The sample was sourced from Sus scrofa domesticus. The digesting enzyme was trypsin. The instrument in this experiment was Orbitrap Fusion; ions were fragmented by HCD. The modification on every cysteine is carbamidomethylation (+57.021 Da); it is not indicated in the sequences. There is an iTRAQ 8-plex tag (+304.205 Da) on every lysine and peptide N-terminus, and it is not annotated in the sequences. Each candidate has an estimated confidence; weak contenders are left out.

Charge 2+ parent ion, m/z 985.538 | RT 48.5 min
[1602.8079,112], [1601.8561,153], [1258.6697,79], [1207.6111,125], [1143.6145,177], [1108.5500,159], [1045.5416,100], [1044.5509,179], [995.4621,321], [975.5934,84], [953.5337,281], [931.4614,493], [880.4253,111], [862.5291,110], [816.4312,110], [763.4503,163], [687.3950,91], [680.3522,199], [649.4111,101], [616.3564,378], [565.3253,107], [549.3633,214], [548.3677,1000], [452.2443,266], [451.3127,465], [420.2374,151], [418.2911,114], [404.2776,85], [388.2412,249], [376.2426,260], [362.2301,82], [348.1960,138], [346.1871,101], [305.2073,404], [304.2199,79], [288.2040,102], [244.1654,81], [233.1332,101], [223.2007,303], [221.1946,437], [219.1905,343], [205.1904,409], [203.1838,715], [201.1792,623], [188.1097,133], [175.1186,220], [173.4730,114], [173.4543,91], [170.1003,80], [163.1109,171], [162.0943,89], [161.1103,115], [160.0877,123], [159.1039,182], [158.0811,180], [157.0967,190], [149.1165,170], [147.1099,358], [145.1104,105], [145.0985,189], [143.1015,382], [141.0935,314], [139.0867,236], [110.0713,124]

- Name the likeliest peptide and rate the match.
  {"M[Oxidation]LDAEDIVNTPK": "99%"}

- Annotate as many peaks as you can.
  305.2073 cleaved tag, 451.3127 y(1), 452.2443 b(1), 548.3677 y(2), 565.3253 b(2), 616.3564 b(3)-CH4SO, 649.4111 y(3), 680.3522 b(3), 687.3950 b(4)-CH4SO, 763.4503 y(4), 816.4312 b(5)-CH4SO, 862.5291 y(5), 880.4253 b(5), 931.4614 b(6)-CH4SO, 953.5337 p-CH4SO 2+, 975.5934 y(6), 995.4621 b(6), 1108.5500 b(7), 1143.6145 b(8)-CH4SO, 1207.6111 b(8)

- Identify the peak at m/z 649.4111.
  At m/z 649.4111 the ion is y(3), which denotes the last 3 residues (TPK), charge 1+.

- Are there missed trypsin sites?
  No missed sites.

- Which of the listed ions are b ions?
  b1, b2, b3, b5, b6, b7 and b8.